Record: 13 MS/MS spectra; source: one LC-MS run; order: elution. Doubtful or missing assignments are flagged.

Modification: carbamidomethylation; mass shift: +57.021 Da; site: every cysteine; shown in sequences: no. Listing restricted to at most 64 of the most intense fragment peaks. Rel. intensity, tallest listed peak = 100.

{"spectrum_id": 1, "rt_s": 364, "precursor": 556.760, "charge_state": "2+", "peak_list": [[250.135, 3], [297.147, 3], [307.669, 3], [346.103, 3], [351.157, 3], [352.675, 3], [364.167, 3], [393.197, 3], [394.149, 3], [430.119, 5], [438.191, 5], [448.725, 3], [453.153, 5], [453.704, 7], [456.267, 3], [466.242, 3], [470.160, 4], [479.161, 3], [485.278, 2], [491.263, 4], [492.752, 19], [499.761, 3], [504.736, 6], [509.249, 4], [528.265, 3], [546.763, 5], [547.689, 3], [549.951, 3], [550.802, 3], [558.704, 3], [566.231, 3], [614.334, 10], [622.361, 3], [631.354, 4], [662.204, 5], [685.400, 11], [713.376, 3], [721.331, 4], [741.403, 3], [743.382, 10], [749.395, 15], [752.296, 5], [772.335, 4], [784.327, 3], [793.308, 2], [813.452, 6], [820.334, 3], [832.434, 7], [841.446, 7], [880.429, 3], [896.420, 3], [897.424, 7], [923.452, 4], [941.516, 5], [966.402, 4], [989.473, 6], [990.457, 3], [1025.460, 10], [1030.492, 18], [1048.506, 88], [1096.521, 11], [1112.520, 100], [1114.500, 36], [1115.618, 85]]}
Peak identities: 749.395 [y6]; 685.400 [y6-CH4SO]; 1025.460 [y8]; 832.434 [y7-CH4SO]; 504.736 [y8-NH3^2+]; 966.402 [b8]; 346.103 [b3-H2O]; 896.420 [y7]; 448.725 [y7^2+]
Leading candidate: SEM(ox)EM(ox)GLRK (90%)
Chemical formula: C43H77N13O17S2
Cleavages seen: 4 of 8
Source protein: Hexokinase-1 (Hk1, P17710)
Measured neutral mass: 1111.505 Da

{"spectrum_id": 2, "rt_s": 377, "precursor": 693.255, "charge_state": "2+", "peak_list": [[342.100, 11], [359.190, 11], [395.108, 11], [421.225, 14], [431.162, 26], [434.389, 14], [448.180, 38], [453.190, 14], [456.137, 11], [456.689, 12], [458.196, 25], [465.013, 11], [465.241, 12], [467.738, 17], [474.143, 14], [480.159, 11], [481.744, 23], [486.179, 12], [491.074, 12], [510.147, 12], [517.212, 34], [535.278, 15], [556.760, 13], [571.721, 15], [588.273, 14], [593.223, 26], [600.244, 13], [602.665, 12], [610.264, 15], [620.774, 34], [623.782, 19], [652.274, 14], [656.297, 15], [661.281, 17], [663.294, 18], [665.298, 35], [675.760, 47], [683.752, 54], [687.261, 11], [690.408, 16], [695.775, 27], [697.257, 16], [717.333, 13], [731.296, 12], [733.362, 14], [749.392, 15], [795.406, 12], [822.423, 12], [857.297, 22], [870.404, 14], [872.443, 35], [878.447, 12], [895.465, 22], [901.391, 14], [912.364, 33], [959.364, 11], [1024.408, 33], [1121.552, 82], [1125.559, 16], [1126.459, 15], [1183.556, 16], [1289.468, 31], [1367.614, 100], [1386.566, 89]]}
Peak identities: 448.180 [y8-NH3^2+]; 665.298 [y6]; 912.364 [y8]; 474.143 [b5]; 456.689 [y8^2+]; 456.137 [b5-H2O]
Leading candidate: DEGGDSCSGCSVR (60%); else another sequence or form (40%)
Measured neutral mass: 1384.495 Da

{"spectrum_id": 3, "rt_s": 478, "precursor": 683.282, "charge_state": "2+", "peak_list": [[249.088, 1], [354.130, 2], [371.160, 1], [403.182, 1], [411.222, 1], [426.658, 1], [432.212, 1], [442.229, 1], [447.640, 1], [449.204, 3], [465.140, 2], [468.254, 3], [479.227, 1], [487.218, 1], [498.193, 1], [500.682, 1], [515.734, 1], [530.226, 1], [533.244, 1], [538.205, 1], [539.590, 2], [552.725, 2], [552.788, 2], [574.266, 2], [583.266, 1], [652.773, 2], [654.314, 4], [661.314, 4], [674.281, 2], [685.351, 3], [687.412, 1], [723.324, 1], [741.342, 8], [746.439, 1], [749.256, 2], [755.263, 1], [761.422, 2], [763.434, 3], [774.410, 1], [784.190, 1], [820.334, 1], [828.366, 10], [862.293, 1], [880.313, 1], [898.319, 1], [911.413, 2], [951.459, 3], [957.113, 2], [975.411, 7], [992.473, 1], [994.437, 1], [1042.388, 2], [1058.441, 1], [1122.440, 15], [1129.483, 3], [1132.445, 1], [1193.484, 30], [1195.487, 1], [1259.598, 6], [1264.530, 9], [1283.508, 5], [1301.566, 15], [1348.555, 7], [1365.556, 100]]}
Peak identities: 1193.484 [y11]; 1122.440 [y10]; 828.366 [y8]; 1264.530 [y12]; 741.342 [y7]; 975.411 [y9]; 654.314 [y6]; 1129.483 [y11-CH4SO]; 468.254 [y4]; 911.413 [y9-CH4SO]; 674.281 [p-H2O^2+]; 552.725 [y10-H2O^2+]; 1058.441 [y10-CH4SO]; 538.205 [b5]; 1132.445 [b11]; 898.319 [b9]; 583.266 [y5]; 723.324 [y7-H2O]; 880.313 [b9-H2O]
Leading candidate: TAAM(ox)M(ox)SSADSFSK (99%)
Chemical formula: C54H88N14O23S2
Cleavages seen: 10 of 12
Source protein: Syntaxin-binding protein 5 (Stxbp5, Q8K400)
Measured neutral mass: 1364.549 Da

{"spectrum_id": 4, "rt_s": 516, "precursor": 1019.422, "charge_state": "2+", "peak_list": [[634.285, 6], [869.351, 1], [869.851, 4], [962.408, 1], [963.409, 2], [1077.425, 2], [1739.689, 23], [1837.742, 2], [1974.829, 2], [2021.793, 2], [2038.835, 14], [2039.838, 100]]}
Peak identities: 634.285 [y5]; 1077.425 [y9]; 962.408 [y8]; 869.351 [y15^2+]
Leading candidate: NSVPTSQCSDPCAPNEM(ox)K (60%); else another sequence or form (40%)
Measured neutral mass: 2036.829 Da

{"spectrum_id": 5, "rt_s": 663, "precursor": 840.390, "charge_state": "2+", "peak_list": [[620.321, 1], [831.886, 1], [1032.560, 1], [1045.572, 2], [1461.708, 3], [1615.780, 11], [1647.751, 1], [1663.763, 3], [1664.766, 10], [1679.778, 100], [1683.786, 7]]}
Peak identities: 1679.778 [p]; 1461.708 [y13]; 831.886 [p-NH3^2+]; 1032.560 [y9]; 620.321 [y5]
Leading candidate: AM(ox)ENGEIDLASEEKK (60%); else another sequence or form (40%)
Measured neutral mass: 1678.765 Da

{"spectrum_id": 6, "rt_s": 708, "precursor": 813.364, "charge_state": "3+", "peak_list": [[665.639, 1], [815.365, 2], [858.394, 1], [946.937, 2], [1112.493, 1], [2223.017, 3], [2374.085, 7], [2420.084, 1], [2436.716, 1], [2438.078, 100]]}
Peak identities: 2438.078 [p]; 946.937 [y15^2+]
Leading candidate: SELDTIDSQHRM(ox)QEDIEM(ox)TK (60%); else another sequence or form (40%)
Measured neutral mass: 2437.070 Da

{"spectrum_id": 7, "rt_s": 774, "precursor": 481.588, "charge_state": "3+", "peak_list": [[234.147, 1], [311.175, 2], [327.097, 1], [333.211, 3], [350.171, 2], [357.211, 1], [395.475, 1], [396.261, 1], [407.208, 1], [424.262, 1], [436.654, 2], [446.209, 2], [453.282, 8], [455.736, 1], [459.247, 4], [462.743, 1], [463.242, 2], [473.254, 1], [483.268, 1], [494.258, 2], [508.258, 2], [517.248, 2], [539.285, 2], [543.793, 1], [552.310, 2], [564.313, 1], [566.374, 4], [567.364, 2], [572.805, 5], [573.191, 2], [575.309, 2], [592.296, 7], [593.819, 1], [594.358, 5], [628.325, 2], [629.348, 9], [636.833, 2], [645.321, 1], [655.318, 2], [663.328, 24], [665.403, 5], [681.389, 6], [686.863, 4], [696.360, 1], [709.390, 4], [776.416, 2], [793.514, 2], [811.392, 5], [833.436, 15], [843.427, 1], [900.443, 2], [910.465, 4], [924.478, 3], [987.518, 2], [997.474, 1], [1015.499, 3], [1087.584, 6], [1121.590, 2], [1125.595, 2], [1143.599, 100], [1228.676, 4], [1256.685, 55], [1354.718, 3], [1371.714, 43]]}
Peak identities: 1143.599 [y10]; 1371.714 [y12]; 592.296 [b11^2+]; 1354.718 [y12-NH3]; 1125.595 [y10-H2O]; 494.258 [y8^2+]; 987.518 [y8]; 636.833 [y11^2+]; 628.325 [y11-NH3^2+]; 843.427 [b8-NH3]; 543.793 [y9^2+]
Leading candidate: AVEGVQYIADHLK (55%); else another sequence or form (45%)
Measured neutral mass: 1441.742 Da

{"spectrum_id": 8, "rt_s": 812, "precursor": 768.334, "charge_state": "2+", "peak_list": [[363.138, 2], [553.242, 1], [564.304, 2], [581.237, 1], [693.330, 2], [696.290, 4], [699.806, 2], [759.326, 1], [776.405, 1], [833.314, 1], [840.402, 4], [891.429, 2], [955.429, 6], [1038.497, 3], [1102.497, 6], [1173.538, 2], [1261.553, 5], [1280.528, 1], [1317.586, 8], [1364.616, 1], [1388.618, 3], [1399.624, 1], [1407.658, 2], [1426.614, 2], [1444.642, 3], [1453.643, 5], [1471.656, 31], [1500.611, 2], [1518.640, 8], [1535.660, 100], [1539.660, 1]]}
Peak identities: 1535.660 [p]; 1317.586 [y11]; 1102.497 [y8]; 955.429 [y7]; 840.402 [y6]; 1038.497 [y8-CH4SO]; 1388.618 [y12]; 1173.538 [y9]; 693.330 [y5]; 891.429 [y7-CH4SO]; 759.326 [p-H2O^2+]; 553.242 [a6]; 776.405 [y6-CH4SO]; 581.237 [b6]
Leading candidate: M(ox)AGSAFDFENM(ox)KR (99%)
Chemical formula: C64H98N18O22S2
Cleavages seen: 7 of 12
Source protein: Rab GDP dissociation inhibitor alpha (Gdi1, P50396)
Measured neutral mass: 1534.653 Da

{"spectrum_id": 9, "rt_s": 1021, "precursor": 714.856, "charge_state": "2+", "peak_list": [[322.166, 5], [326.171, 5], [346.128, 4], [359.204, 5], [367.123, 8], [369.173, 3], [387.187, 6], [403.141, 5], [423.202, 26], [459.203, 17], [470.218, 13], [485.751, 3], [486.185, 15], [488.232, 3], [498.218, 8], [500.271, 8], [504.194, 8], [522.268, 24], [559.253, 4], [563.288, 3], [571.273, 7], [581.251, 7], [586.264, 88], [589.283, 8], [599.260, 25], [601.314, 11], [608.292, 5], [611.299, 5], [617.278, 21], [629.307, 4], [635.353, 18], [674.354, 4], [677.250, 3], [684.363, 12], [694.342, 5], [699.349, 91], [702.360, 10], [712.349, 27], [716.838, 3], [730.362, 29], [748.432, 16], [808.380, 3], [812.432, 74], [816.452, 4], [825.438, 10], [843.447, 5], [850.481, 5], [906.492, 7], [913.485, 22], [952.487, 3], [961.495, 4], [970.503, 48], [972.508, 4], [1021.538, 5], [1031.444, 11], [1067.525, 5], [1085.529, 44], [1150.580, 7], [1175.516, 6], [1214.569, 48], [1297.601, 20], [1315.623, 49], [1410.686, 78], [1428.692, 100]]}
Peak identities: 699.349 [y5]; 586.264 [y4]; 812.432 [y6]; 1315.623 [y11]; 970.503 [y8]; 1214.569 [y10]; 1085.529 [y9]; 730.362 [b7]; 712.349 [b7-H2O]; 423.202 [y3]; 599.260 [b6-H2O]; 522.268 [y4-CH4SO]; 913.485 [y7]; 617.278 [b6]; 1297.601 [y11-H2O]; 635.353 [y5-CH4SO]; 459.203 [b4]; 748.432 [y6-CH4SO]; 825.438 [b8-H2O]; 498.218 [b5-H2O]; 589.283 [a6]; 1150.580 [y10-CH4SO]; 387.187 [internal DGTL]; 1021.538 [y9-CH4SO]; 326.171 [b3-H2O]; 1067.525 [y9-H2O]; 843.447 [b8]; 359.204 [y3-CH4SO]; 952.487 [y8-H2O]; 485.751 [y8^2+]
Leading candidate: ITEDGTLLYTM(ox)R (99%)
Chemical formula: C61H101N15O22S
Cleavages seen: 9 of 11
Source protein: Gamma-aminobutyric acid receptor subunit alpha-1 (Gabra1, P62812)
Measured neutral mass: 1427.697 Da

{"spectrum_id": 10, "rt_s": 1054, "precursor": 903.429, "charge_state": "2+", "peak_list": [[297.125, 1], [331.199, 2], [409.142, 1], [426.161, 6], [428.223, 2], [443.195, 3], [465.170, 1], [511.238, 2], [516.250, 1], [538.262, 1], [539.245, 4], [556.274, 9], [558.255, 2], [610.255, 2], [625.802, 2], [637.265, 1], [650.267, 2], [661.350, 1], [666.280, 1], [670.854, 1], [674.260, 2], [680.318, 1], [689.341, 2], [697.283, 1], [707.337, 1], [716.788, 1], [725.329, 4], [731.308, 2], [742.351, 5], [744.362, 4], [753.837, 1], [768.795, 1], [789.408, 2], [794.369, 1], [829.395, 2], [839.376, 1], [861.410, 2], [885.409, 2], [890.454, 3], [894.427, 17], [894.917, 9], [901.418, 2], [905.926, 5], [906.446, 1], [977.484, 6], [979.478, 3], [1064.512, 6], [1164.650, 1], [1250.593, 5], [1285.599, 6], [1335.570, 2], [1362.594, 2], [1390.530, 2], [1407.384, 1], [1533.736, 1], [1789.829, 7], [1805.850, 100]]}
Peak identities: 894.427 [p-H2O^2+]; 556.274 [b5]; 894.917 [p-NH3^2+]; 426.161 [b4-NH3]; 1064.512 [y10]; 977.484 [y9]; 1250.593 [y11]; 742.351 [b6]; 539.245 [b5-NH3]; 725.329 [b6-NH3]; 443.195 [b4]; 890.454 [y8]; 789.408 [y7]; 331.199 [y3]; 829.395 [b7]; 625.802 [y11^2+]; 538.262 [b5-H2O]; 297.125 [b3-NH3]; 516.250 [internal EIWS]
Leading candidate: QNAEIWSSTEETVSPK (90%)
Chemical formula: C77H120N20O30
Cleavages seen: 7 of 15
Source protein: Sorbin and SH3 domain-containing protein 2 (Sorbs2, Q3UTJ2)
Measured neutral mass: 1804.843 Da

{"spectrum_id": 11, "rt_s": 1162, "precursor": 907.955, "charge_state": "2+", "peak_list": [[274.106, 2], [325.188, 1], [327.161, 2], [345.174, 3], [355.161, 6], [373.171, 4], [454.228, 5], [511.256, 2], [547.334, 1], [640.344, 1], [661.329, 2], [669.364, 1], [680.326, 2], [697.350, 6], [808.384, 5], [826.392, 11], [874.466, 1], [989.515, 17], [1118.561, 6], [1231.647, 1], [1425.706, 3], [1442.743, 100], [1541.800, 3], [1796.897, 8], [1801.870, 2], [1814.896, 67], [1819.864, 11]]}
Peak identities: 1442.743 [y13]; 1814.896 [p]; 989.515 [y9]; 826.392 [b8]; 697.350 [b7]; 1118.561 [y10]; 355.161 [b4-H2O]; 454.228 [internal PNLE]; 808.384 [b8-H2O]; 373.171 [b4]; 1541.800 [y14]; 1425.706 [y13-NH3]; 345.174 [a4]; 680.326 [b7-NH3]; 274.106 [b3]; 874.466 [y8-H2O]; 325.188 [internal PNL]; 1231.647 [y11]
Leading candidate: ADSVPNLEPSEESLVTK (90%)
Chemical formula: C77H127N19O31
Cleavages seen: 5 of 16
Source protein: Endoplasmic reticulum junction formation protein lunapark (Lnpk, Q7TQ95)
Measured neutral mass: 1813.895 Da

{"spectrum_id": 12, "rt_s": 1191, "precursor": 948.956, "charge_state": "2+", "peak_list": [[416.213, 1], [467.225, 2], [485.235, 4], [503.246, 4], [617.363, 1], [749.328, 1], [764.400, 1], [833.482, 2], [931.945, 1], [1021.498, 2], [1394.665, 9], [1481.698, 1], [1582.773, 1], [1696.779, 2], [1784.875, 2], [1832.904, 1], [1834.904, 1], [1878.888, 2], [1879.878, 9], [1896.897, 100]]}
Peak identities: 1896.897 [p]; 1394.665 [y11]; 503.246 [b5]; 485.235 [b5-H2O]; 1021.498 [y8]; 1696.779 [y14]; 1481.698 [y12]; 416.213 [b4]; 617.363 [y5]; 764.400 [y6]
Leading candidate: LSNTSPEFQEM(ox)SLLER (90%)
Chemical formula: C80H129N21O30S
Cleavages seen: 6 of 15
Source protein: Phosphatidylinositol-3-phosphatase SAC1 (Sacm1l, Q9EP69)
Measured neutral mass: 1895.897 Da

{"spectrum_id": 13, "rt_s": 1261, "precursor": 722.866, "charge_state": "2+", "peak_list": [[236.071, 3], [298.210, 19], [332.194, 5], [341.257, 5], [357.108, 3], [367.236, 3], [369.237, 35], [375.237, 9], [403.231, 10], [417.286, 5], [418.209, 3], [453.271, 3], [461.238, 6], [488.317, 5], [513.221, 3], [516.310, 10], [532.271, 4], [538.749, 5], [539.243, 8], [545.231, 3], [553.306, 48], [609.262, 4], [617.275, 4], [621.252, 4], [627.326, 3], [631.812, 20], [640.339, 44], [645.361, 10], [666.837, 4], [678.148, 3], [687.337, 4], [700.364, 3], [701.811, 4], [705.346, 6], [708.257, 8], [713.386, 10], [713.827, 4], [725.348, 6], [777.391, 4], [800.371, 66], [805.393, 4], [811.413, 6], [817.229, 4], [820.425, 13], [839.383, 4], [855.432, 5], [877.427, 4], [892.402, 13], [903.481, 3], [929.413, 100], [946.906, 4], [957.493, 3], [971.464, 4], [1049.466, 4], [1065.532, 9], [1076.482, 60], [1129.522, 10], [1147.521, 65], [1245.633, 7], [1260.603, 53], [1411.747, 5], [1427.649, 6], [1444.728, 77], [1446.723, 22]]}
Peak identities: 929.413 [y8]; 1444.728 [p]; 800.371 [y7]; 1147.521 [y10]; 1076.482 [y9]; 1260.603 [y11]; 553.306 [y5]; 640.339 [y6]; 298.210 [b3]; 645.361 [b6]; 516.310 [b5]; 1129.522 [y10-H2O]; 461.238 [internal LAFE]; 332.194 [internal LAF]; 538.749 [y9^2+]; 805.393 [b7]; 777.391 [a7]; 687.337 [y12^2+]; 971.464 [b9-H2O]
Leading candidate: AILAFECSPSPPR (99%)
Chemical formula: C64H101N17O19S
Cleavages seen: 8 of 12
Source protein: XK-related protein 4 (Xkr4, Q5GH67)
Measured neutral mass: 1443.717 Da

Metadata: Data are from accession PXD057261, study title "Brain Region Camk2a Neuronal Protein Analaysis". The sample analysed here came from Mus musculus. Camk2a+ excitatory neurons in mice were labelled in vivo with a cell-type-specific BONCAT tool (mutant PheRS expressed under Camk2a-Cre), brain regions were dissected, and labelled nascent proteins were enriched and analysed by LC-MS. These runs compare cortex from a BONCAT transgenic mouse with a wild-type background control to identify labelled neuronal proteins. Brain tissue sonicated in urea/SDS lysis buffer, lipid and nucleic acid removal, pre-clearing, enrichment of azide-labelled proteins on DBCO agarose beads, digestion, desalting; nanoElute C18 25 cm, 32 min gradient, timsTOF Pro DDA-PASEF. Protein cleavage by trypsin. Instrument = timsTOF Pro.